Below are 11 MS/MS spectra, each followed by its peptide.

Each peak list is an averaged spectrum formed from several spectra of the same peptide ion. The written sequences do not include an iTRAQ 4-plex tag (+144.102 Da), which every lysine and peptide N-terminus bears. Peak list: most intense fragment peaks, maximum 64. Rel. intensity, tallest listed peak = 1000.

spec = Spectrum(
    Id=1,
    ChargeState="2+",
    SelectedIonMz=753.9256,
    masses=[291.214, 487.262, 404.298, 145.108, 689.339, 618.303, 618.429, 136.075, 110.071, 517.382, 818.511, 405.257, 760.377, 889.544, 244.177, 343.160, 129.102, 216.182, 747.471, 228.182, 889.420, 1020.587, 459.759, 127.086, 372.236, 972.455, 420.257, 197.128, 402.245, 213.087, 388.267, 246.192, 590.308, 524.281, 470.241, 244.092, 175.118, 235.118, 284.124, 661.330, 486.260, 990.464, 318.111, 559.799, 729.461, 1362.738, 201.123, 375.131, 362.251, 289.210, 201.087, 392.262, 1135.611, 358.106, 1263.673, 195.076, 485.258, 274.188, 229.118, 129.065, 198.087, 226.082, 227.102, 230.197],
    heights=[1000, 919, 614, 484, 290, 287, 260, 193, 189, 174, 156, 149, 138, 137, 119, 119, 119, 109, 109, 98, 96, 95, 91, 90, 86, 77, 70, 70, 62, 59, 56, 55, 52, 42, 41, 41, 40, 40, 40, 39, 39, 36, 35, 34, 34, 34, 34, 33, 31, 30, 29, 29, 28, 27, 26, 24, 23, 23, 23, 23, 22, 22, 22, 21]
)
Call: VQDMAAETILK
Confidence: almost certain
Molecular formula: C60[13C]6H115N15[15N]2O20S; Monoisotopic mass: 1505.8367 Da; Intensity explained: 73%; Order not fixed by the main ion series: none
Peak annotations:
145.108: whole tag
201.087: int AE
216.182: a1
244.092: int QD
244.177: b1
274.188: y1-NH3
291.214: y1
318.111: int DMA
372.236: b2
375.131: int QDM
404.298: y2
470.241: b3-NH3
487.262: b3
517.382: y3
559.799: y9-NH3²⁺
590.308: a4
618.303: b4
618.429: y4
689.339: b5
729.461: y5-H2O
747.471: y5
760.377: b6
818.511: y6
889.420: b7
889.544: y7
972.455: b8-H2O
990.464: b8
1020.587: y8
1135.611: y9
1263.673: y10

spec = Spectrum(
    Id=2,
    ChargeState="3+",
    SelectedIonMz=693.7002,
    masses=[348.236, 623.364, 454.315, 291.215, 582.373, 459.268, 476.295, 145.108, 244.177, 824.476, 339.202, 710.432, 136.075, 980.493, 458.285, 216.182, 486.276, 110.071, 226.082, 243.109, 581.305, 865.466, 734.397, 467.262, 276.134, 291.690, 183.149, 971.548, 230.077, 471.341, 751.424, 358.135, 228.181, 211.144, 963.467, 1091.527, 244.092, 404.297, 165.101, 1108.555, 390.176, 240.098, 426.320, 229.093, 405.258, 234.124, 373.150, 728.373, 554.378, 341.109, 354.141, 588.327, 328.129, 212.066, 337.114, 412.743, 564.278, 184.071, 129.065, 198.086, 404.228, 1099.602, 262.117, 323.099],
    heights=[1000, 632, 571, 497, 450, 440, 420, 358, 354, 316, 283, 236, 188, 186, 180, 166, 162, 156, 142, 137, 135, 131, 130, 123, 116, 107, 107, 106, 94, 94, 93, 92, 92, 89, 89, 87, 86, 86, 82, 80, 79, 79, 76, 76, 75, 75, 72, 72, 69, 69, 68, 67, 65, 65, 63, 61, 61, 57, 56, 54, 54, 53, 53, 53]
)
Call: VPLQQNFQDNQFQGK
Confidence: almost certain
Molecular formula: C87[13C]6H143N25[15N]2O27; Monoisotopic mass: 2078.0789 Da; Intensity explained: 79%; Order not fixed by the main ion series: P2-L3
Peak annotations:
145.108: whole tag
183.149: int PL-CO
211.144: int PL
216.182: a1
230.077: int DN
234.124: int NF-CO
243.109: int QN
244.092: int QD
244.177: b1
262.117: int NF
276.134: int FQ
291.215: y1
339.202: int PLQ
348.236: y2
358.135: int QDN
390.176: int QNF
426.320: a3
454.315: b3
458.285: y3-H2O
459.268: y3-NH3
467.262: int PLQQ
476.295: y3
554.378: a4
581.305: int PLQQN
582.373: b4
623.364: y4
710.432: b5
728.373: int PLQQNF
734.397: y5-NH3
751.424: y5
824.476: b6
865.466: y6
963.467: y7-NH3
971.548: b7
980.493: y7
1091.527: y8-NH3
1099.602: b8
1108.555: y8

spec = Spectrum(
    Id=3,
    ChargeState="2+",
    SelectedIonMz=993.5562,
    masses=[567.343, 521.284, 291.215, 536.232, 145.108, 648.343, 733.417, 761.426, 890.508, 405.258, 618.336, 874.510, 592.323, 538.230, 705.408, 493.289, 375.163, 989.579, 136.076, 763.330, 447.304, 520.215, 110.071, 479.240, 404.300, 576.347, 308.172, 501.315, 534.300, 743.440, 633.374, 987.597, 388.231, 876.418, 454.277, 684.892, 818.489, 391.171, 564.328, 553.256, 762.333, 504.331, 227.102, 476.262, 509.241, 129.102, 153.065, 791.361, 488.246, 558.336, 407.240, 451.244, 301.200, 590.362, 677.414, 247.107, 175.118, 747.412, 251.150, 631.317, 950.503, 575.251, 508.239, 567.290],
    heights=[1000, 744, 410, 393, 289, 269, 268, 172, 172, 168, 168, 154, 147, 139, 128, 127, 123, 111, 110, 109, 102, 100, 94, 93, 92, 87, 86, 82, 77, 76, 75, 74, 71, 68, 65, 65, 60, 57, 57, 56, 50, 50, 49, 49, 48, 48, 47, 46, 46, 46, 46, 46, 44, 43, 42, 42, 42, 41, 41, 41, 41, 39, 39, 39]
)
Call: YVNPPFHLIINENK
Confidence: almost certain
Molecular formula: C88[13C]6H144N22[15N]2O23; Monoisotopic mass: 1985.0978 Da; Intensity explained: 49%; Order not fixed by the main ion series: P5-H7
Peak annotations:
110.071: immonium H
136.076: immonium Y
145.108: whole tag
251.150: int HL
291.215: y1
308.172: b1
388.231: y2-NH3
405.258: y2
407.240: b2
479.240: int PPFH
493.289: a3
521.284: b3
534.300: y3
592.323: int PPFHL
618.336: b4
631.317: y4-NH3
648.343: y4
684.892: y10²⁺
705.408: int PPFHLI
733.417: y11²⁺
761.426: y5
874.510: y6
987.597: y7

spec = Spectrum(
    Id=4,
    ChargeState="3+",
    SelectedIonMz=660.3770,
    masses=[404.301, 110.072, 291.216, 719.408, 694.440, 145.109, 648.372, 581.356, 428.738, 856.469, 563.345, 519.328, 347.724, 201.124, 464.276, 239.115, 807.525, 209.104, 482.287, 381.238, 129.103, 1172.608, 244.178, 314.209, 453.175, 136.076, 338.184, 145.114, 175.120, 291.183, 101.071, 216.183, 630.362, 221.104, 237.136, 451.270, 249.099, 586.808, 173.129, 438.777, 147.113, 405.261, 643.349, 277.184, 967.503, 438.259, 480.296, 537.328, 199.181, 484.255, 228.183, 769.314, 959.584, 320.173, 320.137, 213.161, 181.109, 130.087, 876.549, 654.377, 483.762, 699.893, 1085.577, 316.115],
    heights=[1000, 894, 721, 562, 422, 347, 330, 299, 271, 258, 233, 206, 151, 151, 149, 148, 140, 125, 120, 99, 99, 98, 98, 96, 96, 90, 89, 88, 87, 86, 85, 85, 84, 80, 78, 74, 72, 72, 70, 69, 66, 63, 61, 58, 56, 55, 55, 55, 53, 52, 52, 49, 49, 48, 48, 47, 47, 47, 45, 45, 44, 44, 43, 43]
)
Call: VHTVLISTQHAEDIK
Confidence: almost certain
Molecular formula: C82[13C]6H147N23[15N]2O26; Monoisotopic mass: 1978.1091 Da; Intensity explained: 88%; Order not fixed by the main ion series: T8-Q9
Peak annotations:
101.071: immonium Q
110.072: immonium H
145.109: whole tag
173.129: int TV-CO
181.109: int HA-CO
201.124: int TV
209.104: int HA
213.161: int VL
216.183: a1
221.104: int HT-H2O
239.115: int HT
244.178: b1
291.183: b4²⁺
291.216: y1
314.209: int TVL
316.115: int AED
320.173: int HTV-H2O
338.184: int HTV
347.724: b5²⁺
381.238: b2
404.301: y2
428.738: y6²⁺
438.777: b7-H2O²⁺
451.270: int HTVL
453.175: int HAED
464.276: b3-H2O
482.287: b3
483.762: y7-H2O²⁺
484.255: y7-NH3²⁺
519.328: y3
563.345: b4-H2O
581.356: b4
586.808: y9²⁺
630.362: y4-H2O
643.349: y10²⁺
648.372: y4
654.377: parent-H2O³⁺
694.440: b5
699.893: y11²⁺
719.408: y5
807.525: b6
856.469: y6
876.549: b7-H2O
967.503: y7-NH3
1085.577: y8
1172.608: y9

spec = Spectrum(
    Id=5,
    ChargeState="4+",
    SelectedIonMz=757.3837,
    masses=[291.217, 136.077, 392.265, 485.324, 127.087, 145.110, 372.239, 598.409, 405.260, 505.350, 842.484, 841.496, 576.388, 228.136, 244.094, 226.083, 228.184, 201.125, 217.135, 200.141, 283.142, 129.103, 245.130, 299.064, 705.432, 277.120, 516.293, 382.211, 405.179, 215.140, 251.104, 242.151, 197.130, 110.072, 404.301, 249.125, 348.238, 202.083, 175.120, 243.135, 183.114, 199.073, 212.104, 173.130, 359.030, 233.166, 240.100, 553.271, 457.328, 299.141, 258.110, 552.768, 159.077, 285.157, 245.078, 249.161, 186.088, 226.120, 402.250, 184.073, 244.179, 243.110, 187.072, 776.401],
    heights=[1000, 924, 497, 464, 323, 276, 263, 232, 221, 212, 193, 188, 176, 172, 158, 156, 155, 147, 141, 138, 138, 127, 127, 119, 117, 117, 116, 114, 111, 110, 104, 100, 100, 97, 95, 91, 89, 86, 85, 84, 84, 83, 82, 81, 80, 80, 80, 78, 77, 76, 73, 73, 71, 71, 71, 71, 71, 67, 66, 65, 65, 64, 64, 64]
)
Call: VQLLQDYENIFEQIQNMENQNK
Confidence: highly likely
Molecular formula: C126[13C]6H208N34[15N]2O43S; Monoisotopic mass: 3025.5059 Da; Intensity explained: 40%; Order not fixed by the main ion series: Q5-D6, Y7-M17, E18-Q20
Peak annotations:
136.077: immonium Y
145.110: whole tag
244.179: b1
291.217: y1
372.239: b2
405.179: int FEQ
405.260: y2
457.328: a3
485.324: b3
516.293: y3-NH3
598.409: b4
776.401: y5
841.496: b6

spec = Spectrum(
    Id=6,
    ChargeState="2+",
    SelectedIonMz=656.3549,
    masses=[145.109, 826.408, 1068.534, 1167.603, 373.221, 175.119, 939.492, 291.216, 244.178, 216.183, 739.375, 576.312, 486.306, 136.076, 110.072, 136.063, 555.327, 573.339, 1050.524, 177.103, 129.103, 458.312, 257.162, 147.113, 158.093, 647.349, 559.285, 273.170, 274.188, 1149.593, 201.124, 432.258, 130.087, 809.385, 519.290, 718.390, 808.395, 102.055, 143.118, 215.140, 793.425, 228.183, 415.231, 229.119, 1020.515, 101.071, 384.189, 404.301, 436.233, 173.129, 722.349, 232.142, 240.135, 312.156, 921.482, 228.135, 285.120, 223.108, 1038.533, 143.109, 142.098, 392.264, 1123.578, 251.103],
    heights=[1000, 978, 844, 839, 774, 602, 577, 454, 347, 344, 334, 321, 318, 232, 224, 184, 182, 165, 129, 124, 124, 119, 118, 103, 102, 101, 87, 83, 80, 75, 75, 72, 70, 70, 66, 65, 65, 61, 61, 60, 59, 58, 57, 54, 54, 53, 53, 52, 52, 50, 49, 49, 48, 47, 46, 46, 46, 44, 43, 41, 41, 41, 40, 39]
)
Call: VEISYGSGTVR
Confidence: almost certain
Molecular formula: C54[13C]3H94N15[15N]O19; Monoisotopic mass: 1310.6952 Da; Intensity explained: 74%; Source protein: Plasmepsin IV (PMIV, Q8IM16); Organism: Plasmodium falciparum; Order not fixed by the main ion series: G8-T9
Peak annotations:
102.055: immonium E
136.076: immonium Y
145.109: whole tag
158.093: y1-NH3
173.129: int IS-CO
175.119: y1
201.124: int IS
216.183: a1
223.108: int SY-CO
244.178: b1
251.103: int SY
257.162: y2-NH3
274.188: y2
373.221: b2
415.231: y4-NH3
432.258: y4
458.312: a3
486.306: b3
519.290: y5
555.327: b4-H2O
559.285: y6-NH3
573.339: b4
576.312: y6
647.349: parent-H2O²⁺
718.390: b5-H2O
722.349: y7-NH3
739.375: y7
793.425: b6
808.395: y8-H2O
809.385: y8-NH3
826.408: y8
921.482: y9-H2O
939.492: y9
1020.515: b9-H2O
1038.533: b9
1050.524: y10-H2O
1068.534: y10

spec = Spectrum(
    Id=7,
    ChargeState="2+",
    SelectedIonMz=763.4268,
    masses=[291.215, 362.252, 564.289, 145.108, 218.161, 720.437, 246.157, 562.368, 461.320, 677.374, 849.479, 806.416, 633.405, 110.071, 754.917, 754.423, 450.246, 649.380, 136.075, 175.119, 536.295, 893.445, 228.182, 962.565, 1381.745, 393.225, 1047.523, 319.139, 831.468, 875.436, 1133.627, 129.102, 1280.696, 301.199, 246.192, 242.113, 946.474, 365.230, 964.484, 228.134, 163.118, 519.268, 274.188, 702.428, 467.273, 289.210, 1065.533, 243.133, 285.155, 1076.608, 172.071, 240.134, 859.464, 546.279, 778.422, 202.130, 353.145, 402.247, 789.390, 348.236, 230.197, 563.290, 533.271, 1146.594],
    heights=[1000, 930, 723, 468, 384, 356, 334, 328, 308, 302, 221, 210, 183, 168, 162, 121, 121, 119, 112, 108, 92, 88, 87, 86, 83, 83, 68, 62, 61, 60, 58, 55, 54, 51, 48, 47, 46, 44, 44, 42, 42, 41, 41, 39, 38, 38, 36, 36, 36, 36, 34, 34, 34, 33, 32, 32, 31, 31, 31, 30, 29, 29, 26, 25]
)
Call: TFGNLESATVAK
Confidence: almost certain
Molecular formula: C62[13C]6H112N16[15N]2O21; Monoisotopic mass: 1524.8391 Da; Intensity explained: 86%; Order not fixed by the main ion series: none
Peak annotations:
145.108: whole tag
172.071: int GN
218.161: a1
228.134: int NL
243.133: int LE
246.157: b1
274.188: y1-NH3
285.155: int GNL
291.215: y1
319.139: int FGN
362.252: y2
365.230: a2
393.225: b2
450.246: b3
461.320: y3
536.295: a4
546.279: b4-H2O
562.368: y4
564.289: b4
633.405: y5
649.380: a5
677.374: b5
702.428: y6-H2O
720.437: y6
754.423: parent-H2O²⁺
754.917: parent-NH3²⁺
778.422: a6
789.390: b6-NH3
806.416: b6
831.468: y7-H2O
849.479: y7
875.436: b7-H2O
893.445: b7
946.474: b8-H2O
962.565: y8
964.484: b8
1047.523: b9-H2O
1065.533: b9
1076.608: y9
1133.627: y10
1146.594: b10-H2O
1280.696: y11

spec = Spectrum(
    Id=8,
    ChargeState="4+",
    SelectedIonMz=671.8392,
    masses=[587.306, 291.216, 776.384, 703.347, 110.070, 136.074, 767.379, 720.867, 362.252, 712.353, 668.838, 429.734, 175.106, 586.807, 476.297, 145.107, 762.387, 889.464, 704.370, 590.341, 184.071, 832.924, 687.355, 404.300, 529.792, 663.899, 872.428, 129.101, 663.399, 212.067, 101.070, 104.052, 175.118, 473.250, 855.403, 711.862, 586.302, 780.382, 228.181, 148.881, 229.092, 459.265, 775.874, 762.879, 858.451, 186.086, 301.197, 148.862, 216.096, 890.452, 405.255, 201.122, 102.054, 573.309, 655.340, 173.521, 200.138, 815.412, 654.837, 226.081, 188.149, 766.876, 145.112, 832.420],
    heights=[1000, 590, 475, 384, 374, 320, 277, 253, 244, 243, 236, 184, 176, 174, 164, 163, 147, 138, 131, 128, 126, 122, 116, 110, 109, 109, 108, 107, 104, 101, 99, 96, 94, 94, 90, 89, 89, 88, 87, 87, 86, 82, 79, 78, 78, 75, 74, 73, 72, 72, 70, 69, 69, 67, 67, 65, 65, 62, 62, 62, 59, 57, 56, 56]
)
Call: YYKDSIDYSQLMGQNNNAK
Confidence: almost certain
Molecular formula: C109[13C]9H182N29[15N]3O37S; Monoisotopic mass: 2683.3277 Da; Intensity explained: 61%; Order not fixed by the main ion series: Y1-D4, G13-N15
Peak annotations:
101.070: immonium Q
104.052: immonium M
136.074: immonium Y
145.107: whole tag
186.086: int GQ
201.122: int SI
216.096: int SQ
229.092: int NN
291.216: y1
362.252: y2
429.734: b4²⁺
459.265: y3-NH3
473.250: b5²⁺
476.297: y3
529.792: b6²⁺
573.309: y4-NH3
587.306: b7²⁺
590.341: y4
668.838: b8²⁺
687.355: y5-NH3
703.347: b9-H2O²⁺
712.353: b9²⁺
767.379: b10-H2O²⁺
776.384: b10²⁺
815.412: y6-NH3
832.924: b11²⁺
872.428: y7-NH3
889.464: y7

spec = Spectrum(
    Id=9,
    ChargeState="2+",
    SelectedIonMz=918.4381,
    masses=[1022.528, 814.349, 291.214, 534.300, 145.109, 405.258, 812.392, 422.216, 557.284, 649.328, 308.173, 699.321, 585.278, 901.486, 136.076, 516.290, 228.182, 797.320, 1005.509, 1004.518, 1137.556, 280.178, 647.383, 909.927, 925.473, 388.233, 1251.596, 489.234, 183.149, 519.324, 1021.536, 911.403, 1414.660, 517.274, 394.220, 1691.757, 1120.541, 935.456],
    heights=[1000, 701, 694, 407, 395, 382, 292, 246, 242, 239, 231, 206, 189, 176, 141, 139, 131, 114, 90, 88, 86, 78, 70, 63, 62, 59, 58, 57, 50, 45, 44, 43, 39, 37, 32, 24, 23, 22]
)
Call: YNYNDPIYDENK
Confidence: almost certain
Molecular formula: C77[13C]6H118N18[15N]2O27; Monoisotopic mass: 1834.8617 Da; Intensity explained: 92%; Order not fixed by the main ion series: none
Peak annotations:
136.076: immonium Y
145.109: whole tag
280.178: a1
291.214: y1
308.173: b1
388.233: y2-NH3
394.220: a2
405.258: y2
422.216: b2
489.234: int DPIY
516.290: y3-H2O
517.274: y3-NH3
534.300: y3
557.284: a3
585.278: b3
649.328: y4
699.321: b4
797.320: b5-NH3
812.392: y5
814.349: b5
909.927: parent-NH3²⁺
911.403: b6
925.473: y6
1004.518: y7-H2O
1005.509: y7-NH3
1022.528: y7
1137.556: y8
1251.596: y9
1414.660: y10

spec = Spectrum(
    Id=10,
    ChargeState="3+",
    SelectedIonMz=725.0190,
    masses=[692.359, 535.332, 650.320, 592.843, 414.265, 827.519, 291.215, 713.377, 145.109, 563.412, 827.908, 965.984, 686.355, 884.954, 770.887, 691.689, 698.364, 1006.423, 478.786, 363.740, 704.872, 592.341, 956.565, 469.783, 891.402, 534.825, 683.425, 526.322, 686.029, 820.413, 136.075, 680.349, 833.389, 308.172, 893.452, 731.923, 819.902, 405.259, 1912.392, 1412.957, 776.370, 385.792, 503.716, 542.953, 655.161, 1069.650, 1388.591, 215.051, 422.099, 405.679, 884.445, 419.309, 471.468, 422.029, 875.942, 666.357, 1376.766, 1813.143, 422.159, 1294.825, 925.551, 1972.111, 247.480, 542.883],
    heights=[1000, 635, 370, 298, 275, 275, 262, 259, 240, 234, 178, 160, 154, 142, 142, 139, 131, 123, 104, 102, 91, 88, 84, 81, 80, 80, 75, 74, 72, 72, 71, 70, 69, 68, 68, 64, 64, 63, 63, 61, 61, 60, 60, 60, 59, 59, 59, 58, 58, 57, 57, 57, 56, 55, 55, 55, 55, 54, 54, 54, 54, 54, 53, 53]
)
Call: YINDGS[+79.9663]DDLETYKK
Confidence: almost certain
Molecular formula: C84[13C]9H146N20[15N]3O34P; Monoisotopic mass: 2172.0353 Da; Intensity explained: 65%; Order not fixed by the main ion series: I2-D4, G5-D7
Peak annotations:
136.075: immonium Y
145.109: whole tag
291.215: y1
308.172: b1
363.740: y3²⁺
405.259: y4-H2O²⁺
414.265: y4²⁺
469.783: y5-H2O²⁺
478.786: y5²⁺
526.322: y6-H2O²⁺
535.332: y6²⁺
563.412: y2
592.843: y7²⁺
650.320: b4
666.357: int ETYK
692.359: parent-H3PO4³⁺
713.377: y10-H3PO4²⁺
770.887: y11-H3PO4²⁺
776.370: b6-H3PO4
827.519: y4
827.908: y12-H3PO4²⁺
884.445: y13-H3PO4²⁺
891.402: b7-H3PO4
956.565: y5
1006.423: b8-H3PO4
1069.650: y6

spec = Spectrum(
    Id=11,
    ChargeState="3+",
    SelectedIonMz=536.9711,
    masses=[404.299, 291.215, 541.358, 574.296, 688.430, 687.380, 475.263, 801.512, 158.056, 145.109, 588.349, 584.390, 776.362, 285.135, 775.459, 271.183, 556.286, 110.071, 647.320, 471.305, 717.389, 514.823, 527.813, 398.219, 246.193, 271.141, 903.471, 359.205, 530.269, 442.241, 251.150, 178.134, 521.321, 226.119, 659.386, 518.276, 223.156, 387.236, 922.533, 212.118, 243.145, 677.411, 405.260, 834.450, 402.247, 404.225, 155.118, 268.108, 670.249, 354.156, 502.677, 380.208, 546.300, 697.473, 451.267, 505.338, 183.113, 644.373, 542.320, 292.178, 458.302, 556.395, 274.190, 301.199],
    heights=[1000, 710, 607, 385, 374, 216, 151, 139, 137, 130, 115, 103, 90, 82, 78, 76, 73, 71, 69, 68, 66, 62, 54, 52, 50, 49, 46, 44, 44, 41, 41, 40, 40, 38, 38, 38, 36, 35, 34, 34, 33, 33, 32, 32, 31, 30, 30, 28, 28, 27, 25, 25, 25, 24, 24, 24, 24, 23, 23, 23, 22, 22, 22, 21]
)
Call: VDTNIFSFHIK
Confidence: almost certain
Molecular formula: C70[13C]6H117N17[15N]2O19; Monoisotopic mass: 1607.8915 Da; Intensity explained: 68%; Order not fixed by the main ion series: V1-D2, T3-N4
Peak annotations:
110.071: immonium H
145.109: whole tag
223.156: int HI-CO
251.150: int HI
271.183: y3²⁺
274.190: y1-NH3
285.135: int FH
291.215: y1
359.205: b2
398.219: int FHI
404.299: y2
442.241: b3-H2O
541.358: y3
546.300: a4
556.286: b4-H2O
574.296: b4
659.386: a5
687.380: b5
688.430: y4
775.459: y5
834.450: b6
903.471: b7-H2O
922.533: y6

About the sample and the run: The sample under study is from Plasmodium falciparum. Ions fragmented via HCD.